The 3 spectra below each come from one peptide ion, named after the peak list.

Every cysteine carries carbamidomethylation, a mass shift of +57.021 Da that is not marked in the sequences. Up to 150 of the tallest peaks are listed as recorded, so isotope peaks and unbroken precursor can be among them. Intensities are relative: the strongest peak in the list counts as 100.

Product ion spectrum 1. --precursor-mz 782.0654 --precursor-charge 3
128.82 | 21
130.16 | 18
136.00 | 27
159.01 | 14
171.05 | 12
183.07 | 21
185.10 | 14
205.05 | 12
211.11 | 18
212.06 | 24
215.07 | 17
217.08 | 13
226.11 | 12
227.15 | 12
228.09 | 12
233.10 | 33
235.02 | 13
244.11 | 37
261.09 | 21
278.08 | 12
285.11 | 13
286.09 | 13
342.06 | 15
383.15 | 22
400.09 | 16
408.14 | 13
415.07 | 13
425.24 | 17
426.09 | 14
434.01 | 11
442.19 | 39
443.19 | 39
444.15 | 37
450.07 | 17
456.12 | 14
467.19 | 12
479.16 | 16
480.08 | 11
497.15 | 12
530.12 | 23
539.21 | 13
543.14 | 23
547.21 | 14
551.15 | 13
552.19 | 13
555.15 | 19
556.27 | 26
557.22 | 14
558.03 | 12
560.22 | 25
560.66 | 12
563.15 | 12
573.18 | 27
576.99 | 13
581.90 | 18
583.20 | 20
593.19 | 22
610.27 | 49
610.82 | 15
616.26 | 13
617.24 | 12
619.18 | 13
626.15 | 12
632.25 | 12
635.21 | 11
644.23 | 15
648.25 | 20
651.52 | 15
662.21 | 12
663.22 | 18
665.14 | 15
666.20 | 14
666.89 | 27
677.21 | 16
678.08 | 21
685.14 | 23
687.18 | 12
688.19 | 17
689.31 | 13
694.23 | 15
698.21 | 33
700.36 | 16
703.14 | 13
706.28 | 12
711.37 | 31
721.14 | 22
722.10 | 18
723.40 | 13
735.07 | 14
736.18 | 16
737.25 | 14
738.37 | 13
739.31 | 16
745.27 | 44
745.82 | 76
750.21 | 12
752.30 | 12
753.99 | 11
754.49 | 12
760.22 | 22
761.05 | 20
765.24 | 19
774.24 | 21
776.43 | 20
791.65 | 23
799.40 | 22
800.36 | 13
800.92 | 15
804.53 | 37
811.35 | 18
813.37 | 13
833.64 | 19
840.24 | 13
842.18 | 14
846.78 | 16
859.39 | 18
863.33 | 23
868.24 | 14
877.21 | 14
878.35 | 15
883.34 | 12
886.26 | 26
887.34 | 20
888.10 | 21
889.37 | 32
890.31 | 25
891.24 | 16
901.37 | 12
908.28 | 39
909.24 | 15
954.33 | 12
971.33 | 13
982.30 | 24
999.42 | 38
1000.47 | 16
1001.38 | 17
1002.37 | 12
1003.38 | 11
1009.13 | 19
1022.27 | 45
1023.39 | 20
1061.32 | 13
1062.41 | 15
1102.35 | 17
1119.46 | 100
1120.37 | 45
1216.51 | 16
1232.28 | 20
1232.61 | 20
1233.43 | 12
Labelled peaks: 244.11: y2 +PK, 573.18: y5 +NSQ, 688.19: y6 +D, 745.27: y7 +G, 908.28: y8 +Y, 1022.27: y9 +N, 1119.46: y10 +P, 560.22: y10++, 261.09: b2 +LF, 999.42: b9, 226.11: y2-H2O, 442.19: y4-NH3, 233.10: a2, 886.26: b8 or b16++, 136.00: imm Y, 909.24: y8 iso1, 1000.47: b9 iso1, 1023.39: y9 iso1, 1120.37: y10 iso1
ID: LFEPVADNIILPNYGDNSQPK
Confidence in the match: 0.99
Molecular formula: C106H162N26O34
Calculated mass: 2343.1747 Da
Precursor error: -0.1 ppm
Order not fixed by the main ion series: L1-F2, E3-I9, N17-Q19, P20-K21

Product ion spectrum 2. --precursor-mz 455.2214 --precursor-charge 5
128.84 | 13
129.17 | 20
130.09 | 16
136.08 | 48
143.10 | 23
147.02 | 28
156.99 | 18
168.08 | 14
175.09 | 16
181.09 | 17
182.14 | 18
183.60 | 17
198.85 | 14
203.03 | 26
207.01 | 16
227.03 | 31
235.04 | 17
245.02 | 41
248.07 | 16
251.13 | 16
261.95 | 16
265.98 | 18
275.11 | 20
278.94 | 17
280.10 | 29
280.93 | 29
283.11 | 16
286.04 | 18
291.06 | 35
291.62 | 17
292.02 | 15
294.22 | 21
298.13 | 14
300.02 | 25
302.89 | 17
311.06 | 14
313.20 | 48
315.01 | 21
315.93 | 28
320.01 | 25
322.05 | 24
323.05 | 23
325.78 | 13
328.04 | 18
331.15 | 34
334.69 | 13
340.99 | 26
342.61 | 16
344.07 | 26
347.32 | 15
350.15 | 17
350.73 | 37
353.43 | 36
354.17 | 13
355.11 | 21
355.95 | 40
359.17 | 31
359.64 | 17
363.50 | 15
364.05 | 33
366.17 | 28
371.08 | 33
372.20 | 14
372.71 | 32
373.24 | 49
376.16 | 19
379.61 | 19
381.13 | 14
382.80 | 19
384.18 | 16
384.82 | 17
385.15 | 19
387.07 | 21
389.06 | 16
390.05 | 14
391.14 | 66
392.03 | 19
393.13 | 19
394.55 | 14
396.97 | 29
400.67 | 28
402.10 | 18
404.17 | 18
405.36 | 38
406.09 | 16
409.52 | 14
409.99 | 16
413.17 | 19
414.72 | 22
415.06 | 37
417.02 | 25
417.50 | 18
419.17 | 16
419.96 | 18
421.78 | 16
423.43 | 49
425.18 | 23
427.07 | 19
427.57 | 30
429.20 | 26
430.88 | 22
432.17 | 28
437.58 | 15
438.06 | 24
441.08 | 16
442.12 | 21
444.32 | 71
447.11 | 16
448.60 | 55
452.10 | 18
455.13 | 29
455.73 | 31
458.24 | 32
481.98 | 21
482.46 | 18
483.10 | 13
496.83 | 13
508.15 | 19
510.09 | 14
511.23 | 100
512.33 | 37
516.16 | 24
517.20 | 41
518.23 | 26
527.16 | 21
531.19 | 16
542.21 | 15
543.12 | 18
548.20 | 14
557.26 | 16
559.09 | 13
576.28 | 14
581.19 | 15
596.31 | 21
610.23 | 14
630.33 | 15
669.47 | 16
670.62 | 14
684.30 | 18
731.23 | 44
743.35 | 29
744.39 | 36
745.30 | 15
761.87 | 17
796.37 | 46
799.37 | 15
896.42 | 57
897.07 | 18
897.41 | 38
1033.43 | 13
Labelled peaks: 175.09: y1 +R, 444.32: y4 +GVL, 799.37: y7 +SMH, 896.42: y8 +P, 1033.43: y9 +H, 391.14: y10+++ +H, 423.43: y11+++ +P, 328.04: b3 +TEP
ID: TEPM[+15.9949]VINM[+15.9949]GPHHPSMHGVLR
Confidence in the match: 0.90
Molecular formula: C96H154N30O28S3
Calculated mass: 2271.0711 Da
Precursor error: -0.2 ppm
Order not fixed by the main ion series: T1-P3, M4-G9, S14-H16, G17-L19

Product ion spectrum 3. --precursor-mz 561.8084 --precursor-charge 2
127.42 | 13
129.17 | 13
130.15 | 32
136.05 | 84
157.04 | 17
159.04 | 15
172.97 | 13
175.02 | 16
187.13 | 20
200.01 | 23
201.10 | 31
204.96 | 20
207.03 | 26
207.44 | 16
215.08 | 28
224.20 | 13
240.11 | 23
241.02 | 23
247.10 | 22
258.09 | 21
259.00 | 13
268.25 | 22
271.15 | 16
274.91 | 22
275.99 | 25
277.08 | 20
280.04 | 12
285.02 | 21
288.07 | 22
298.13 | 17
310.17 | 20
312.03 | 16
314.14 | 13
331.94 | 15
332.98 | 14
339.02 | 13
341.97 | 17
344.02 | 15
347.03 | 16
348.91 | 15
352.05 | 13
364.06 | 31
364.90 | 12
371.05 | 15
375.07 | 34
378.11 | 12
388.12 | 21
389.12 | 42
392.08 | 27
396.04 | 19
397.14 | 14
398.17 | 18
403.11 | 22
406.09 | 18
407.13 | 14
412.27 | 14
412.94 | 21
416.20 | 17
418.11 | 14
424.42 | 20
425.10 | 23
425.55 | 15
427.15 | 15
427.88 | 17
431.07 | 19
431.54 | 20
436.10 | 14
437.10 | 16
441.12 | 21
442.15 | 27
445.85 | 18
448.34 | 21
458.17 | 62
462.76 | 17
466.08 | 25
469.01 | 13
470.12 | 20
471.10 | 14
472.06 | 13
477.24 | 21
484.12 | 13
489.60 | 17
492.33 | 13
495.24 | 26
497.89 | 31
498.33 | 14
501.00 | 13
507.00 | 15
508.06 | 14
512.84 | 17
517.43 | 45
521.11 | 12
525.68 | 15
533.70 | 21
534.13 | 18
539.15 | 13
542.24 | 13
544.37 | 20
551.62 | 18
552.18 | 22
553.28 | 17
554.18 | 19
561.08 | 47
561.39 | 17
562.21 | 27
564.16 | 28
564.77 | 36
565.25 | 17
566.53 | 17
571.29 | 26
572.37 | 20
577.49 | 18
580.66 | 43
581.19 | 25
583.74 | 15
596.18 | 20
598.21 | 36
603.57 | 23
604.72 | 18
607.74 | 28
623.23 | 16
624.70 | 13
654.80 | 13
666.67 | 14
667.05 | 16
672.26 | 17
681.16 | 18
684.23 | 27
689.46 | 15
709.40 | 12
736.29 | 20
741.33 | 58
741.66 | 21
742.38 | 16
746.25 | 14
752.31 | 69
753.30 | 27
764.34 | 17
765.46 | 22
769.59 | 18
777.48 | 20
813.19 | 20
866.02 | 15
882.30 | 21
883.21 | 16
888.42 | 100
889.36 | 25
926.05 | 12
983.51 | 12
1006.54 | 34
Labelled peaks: 175.02: y1 +R, 458.17: y3 +PW, 571.29: y4 +L, 684.23: y5 +L, 741.33: y6 +G, 888.42: y7 +F, 552.18: b5, 364.06: b3-H2O, 207.03: a2, 136.05: imm Y, 159.04: imm W, 889.36: y7 iso1
ID: AYFGLLPWR
Confidence in the match: 0.99
Molecular formula: C57H79N13O11
Calculated mass: 1121.6022 Da
Precursor error: +0.0 ppm
Order not fixed by the main ion series: A1-Y2, P7-W8

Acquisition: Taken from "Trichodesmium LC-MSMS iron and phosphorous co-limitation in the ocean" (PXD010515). Origin (species): Trichodesmium erythraeum IMS101. Sample details: strain: IMS101. Enzymatic digestion was performed using trypsin. The measurements were made on Orbitrap Fusion. Fragments were measured at unit resolution, so match them within 0.5 m/z.